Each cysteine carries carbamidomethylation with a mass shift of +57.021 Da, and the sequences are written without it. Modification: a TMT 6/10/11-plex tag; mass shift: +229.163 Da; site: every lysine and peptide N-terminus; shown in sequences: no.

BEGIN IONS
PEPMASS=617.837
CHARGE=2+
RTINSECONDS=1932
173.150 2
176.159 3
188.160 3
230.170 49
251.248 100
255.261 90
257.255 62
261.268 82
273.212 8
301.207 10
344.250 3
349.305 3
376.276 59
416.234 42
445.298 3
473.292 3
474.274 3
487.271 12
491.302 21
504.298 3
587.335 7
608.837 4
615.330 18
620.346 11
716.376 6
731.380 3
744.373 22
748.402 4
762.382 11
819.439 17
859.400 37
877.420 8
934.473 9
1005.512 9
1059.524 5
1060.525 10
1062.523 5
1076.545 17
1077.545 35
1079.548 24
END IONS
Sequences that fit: {"ADAQQ(deam)N(deam)K": "99%"}
Calculated mass: 1233.6607 Da | Share of listed intensity explained: 42% | Cleavages seen: 6 of 6 | From protein: Immunoglobulin G-binding protein A (spa, P38507) | Protein positions: 93-99 | Taxon: Staphylococcus aureus | Observed mass: 1233.659 Da
Ion assignments: 230.170 (cleaved tag), 273.212 (a1), 301.207 (b1), 376.276 (y1), 416.234 (b2), 473.292 (y2-H2O), 474.274 (y2-NH3), 487.271 (b3), 491.302 (y2), 587.335 (a4), 608.837 (precursor-H2O++), 615.330 (b4), 620.346 (y3), 716.376 (a5), 731.380 (y4-NH3), 744.373 (b5), 748.402 (y4), 819.439 (y5), 859.400 (b6), 934.473 (y6)

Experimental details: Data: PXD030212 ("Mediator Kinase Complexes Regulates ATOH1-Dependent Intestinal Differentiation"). Species of origin: Mus musculus. Sample details: material: small intestinal organoids. enzyme=trypsin. The instrument used was Orbitrap Exploris 480.